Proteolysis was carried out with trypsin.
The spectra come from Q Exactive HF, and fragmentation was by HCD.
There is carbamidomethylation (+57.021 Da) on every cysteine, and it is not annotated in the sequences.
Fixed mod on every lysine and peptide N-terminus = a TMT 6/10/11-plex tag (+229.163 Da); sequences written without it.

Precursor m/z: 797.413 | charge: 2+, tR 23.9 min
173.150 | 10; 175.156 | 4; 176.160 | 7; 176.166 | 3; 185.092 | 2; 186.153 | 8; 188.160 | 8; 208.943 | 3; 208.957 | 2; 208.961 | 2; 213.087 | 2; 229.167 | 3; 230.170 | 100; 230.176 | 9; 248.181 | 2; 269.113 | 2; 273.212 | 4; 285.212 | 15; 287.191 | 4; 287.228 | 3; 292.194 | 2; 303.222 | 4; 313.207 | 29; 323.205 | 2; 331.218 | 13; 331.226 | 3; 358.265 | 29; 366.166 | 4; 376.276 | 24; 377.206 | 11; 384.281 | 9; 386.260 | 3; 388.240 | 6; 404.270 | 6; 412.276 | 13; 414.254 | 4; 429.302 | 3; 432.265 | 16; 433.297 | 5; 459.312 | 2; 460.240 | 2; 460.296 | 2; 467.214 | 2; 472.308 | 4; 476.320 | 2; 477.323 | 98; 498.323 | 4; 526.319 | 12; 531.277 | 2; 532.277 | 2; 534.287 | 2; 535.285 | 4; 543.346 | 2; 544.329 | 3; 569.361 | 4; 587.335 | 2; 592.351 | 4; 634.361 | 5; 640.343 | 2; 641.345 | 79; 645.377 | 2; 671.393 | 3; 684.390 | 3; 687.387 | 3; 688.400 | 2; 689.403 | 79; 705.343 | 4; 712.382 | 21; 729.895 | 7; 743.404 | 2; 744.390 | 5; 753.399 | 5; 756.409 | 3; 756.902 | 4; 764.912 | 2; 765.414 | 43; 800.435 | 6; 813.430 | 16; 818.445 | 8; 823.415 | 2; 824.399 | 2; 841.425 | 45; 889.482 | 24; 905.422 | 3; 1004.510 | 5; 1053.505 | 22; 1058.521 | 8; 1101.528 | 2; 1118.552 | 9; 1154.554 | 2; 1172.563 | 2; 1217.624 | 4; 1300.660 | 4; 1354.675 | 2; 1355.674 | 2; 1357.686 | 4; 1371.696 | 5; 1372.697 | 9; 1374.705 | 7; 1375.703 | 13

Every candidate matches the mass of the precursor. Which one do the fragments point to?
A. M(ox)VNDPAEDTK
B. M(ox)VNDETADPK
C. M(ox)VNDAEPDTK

Choose C, M(ox)VNDAEPDTK. Compare the matched b and y ions: 9 for A, 7 for B and 12 for C.

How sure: very high
Assignments:
| m/z | ion |
|---|---|
| 376.276 | y1 +K |
| 477.323 | y2 +T |
| 592.351 | y3 +D |
| 689.403 | y4 +P |
| 818.445 | y5 +E |
| 889.482 | y6 +A |
| 1004.510 | y7 +D |
| 1118.552 | y8 +N |
| 1217.624 | y9 +V |
| 377.206 | b1 +M(ox) |
| 705.343 | b4 +VND |
| 905.422 | b6 +AE |
| 358.265 | y1-H2O |
| 459.312 | y2-H2O |
| 460.296 | y2-NH3 |
| 671.393 | y4-H2O |
| 800.435 | y5-H2O |
| 1101.528 | y8-NH3 |
| 412.276 | b2-CH4SO |
| 526.319 | b3-CH4SO |
| 641.345 | b4-CH4SO |
| 712.382 | b5-CH4SO |
| 841.425 | b6-CH4SO |
| 1053.505 | b8-CH4SO |
| 1154.554 | b9-CH4SO |
| 765.414 | precursor-CH4SO++ |
| 230.170 | cleaved tag |